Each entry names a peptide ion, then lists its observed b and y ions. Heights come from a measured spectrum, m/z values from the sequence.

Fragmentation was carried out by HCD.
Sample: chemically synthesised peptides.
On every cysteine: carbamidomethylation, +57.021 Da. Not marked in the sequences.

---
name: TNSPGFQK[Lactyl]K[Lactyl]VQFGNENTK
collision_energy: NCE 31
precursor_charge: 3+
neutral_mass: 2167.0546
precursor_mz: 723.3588
mz: [147.113, 216.098, 248.160, 303.130, 362.203, 400.183, 405.193, 457.204, 491.246, 566.785, 604.273, 605.289, 662.310, 680.349, 718.873, 732.331, 782.902, 809.379, 932.447, 933.473, 937.437, 976.989, 1036.506, 1132.563, 1231.632, 1236.622, 1436.738]
ab: [31, 89, 8, 34, 21, 3, 15, 7, 14, 4, 8, 15, 100, 34, 7, 10, 1, 72, 15, 36, 53, 3, 39, 5, 3, 15, 4]
ann: ["y1", "b2", "y2", "b3", "y3", "b4", "y7(2+)", "b5", "y4", "b9(2+)", "b6", "y5", "y6", "b11(2+)", "y11(2+)", "b7", "y12(2+)", "y7", "b8", "y15(2+)", "y8", "y16(2+)", "y9", "b9", "b10", "y10", "y11"]

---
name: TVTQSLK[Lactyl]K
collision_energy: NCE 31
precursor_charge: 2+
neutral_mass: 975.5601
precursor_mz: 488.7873
mz: [147.113, 274.176, 302.171, 338.205, 347.229, 388.729, 430.230, 438.263, 547.345, 630.346, 675.404, 776.451, 830.462]
ab: [45, 44, 37, 3, 45, 7, 14, 1, 52, 19, 77, 100, 6]
ann: ["y1", "y4(2+)", "b3", "y5(2+)", "y2", "y6(2+)", "b4", "y7(2+)", "y4", "b6", "y5", "y6", "b7"]

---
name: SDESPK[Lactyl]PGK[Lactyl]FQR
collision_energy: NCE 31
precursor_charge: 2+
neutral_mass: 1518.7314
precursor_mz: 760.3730
mz: [175.119, 203.066, 303.178, 332.109, 402.722, 419.141, 450.246, 502.780, 516.194, 551.306, 594.822, 707.383, 804.436, 1004.552, 1070.500, 1101.605, 1188.637]
ab: [29, 20, 3, 12, 1, 11, 8, 1, 2, 32, 4, 6, 100, 5, 2, 32, 2]
ann: ["y1", "b2", "y2", "b3", "y6(2+)", "b4", "y3", "y7(2+)", "b5", "y8(2+)", "y9(2+)", "y5", "y6", "y7", "b9", "y8", "y9"]

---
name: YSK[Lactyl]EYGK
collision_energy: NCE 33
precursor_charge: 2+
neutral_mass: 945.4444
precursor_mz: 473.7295
mz: [147.113, 204.134, 251.103, 451.219, 580.261, 696.356, 783.388]
ab: [53, 47, 36, 5, 6, 70, 100]
ann: ["y1", "y2", "b2", "b3", "b4", "y5", "y6"]

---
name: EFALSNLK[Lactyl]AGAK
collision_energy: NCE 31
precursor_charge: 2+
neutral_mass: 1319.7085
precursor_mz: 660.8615
mz: [147.113, 218.150, 275.171, 277.118, 330.208, 346.208, 348.155, 461.239, 487.287, 522.806, 523.779, 546.325, 659.409, 662.314, 773.452, 860.484, 973.568, 975.515, 1044.605, 1046.552, 1191.673]
ab: [13, 5, 20, 35, 2, 29, 31, 3, 2, 4, 45, 21, 20, 3, 23, 100, 33, 1, 31, 42, 1]
ann: ["y1", "y2", "y3", "b2", "y6(2+)", "y4", "b3", "b4", "y9(2+)", "y10(2+)", "b9(2+)", "y5", "y6", "b6", "y7", "y8", "y9", "b8", "y10", "b9", "y11"]

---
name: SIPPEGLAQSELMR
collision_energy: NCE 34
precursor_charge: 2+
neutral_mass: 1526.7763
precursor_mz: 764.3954
mz: [175.119, 201.123, 298.176, 306.159, 615.811, 635.318, 664.337, 763.377, 834.414, 1004.519, 1133.562, 1230.615, 1327.667]
ab: [39, 11, 6, 3, 16, 5, 100, 10, 12, 16, 10, 22, 6]
ann: ["y1", "b2", "b3", "y2", "y11(2+)", "y5", "y12(2+)", "y6", "y7", "y9", "y10", "y11", "y12"]

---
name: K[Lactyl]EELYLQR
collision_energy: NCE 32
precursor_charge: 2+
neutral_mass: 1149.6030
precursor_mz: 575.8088
mz: [175.119, 290.166, 303.178, 330.166, 416.262, 424.724, 459.209, 572.293, 579.325, 692.409, 821.452, 950.494, 976.499]
ab: [57, 5, 32, 42, 27, 1, 43, 8, 37, 60, 100, 34, 1]
ann: ["y1", "y4(2+)", "y2", "b2", "y3", "b6(2+)", "b3", "b4", "y4", "y5", "y6", "y7", "b7"]

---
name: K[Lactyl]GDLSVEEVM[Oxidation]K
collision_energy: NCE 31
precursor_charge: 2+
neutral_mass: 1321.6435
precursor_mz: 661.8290
mz: [147.113, 258.145, 294.148, 373.172, 393.217, 486.256, 522.259, 533.260, 573.288, 651.302, 672.356, 750.370, 801.399, 837.402, 930.441, 950.486, 1122.535]
ab: [61, 41, 34, 100, 10, 21, 14, 4, 8, 17, 6, 5, 10, 41, 4, 2, 16]
ann: ["y1", "b2", "y2", "b3", "y3", "b4", "y4", "y9(2+)", "b5", "y5", "b6", "y6", "b7", "y7", "b8", "y8", "y10"]

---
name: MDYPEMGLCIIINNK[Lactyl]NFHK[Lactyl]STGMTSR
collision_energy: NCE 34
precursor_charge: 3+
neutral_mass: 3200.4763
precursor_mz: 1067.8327
mz: [175.119, 247.075, 551.261, 652.308, 739.340, 826.396, 883.418, 939.456, 939.960, 996.502, 1076.515, 1223.584, 1337.627, 1765.829]
ab: [100, 40, 17, 22, 51, 14, 19, 47, 32, 34, 55, 38, 31, 23]
ann: ["y1", "b2", "y5", "y6", "y7", "y13(2+)", "y14(2+)", "y8", "y15(2+)", "y16(2+)", "y9", "y10", "y11", "y14"]